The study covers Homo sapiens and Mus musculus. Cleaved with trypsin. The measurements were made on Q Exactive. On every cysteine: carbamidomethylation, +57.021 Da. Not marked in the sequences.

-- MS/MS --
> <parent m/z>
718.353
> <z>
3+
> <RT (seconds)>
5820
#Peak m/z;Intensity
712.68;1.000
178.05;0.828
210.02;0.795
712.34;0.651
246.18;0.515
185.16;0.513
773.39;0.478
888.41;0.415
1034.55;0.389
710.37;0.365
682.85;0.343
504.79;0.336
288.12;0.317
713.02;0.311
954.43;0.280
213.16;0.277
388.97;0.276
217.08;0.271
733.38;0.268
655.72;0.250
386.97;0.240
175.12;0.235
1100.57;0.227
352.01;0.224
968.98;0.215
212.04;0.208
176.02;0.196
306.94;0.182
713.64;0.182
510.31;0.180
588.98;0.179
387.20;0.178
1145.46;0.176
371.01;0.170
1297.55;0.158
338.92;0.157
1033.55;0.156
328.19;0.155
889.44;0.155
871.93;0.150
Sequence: ESGN[Deamidated]GRELGEDGLKAYTEVK
Match confidence: 0.30
Observed mass: 2152.037 Da
Peaks accounted for:
| m/z | ion |
|---|---|
| 217.08 | b2 |
| 246.18 | y2 |
| 504.79 | y9++ |
| 710.37 | y6 |
| 712.34 | p-H2O+++ |
| 712.68 | p-NH3+++ |
| 954.43 | b18++ |
| 968.98 | y18++ |
| 1145.46 | b11 |
| 1297.55 | b13-H2O |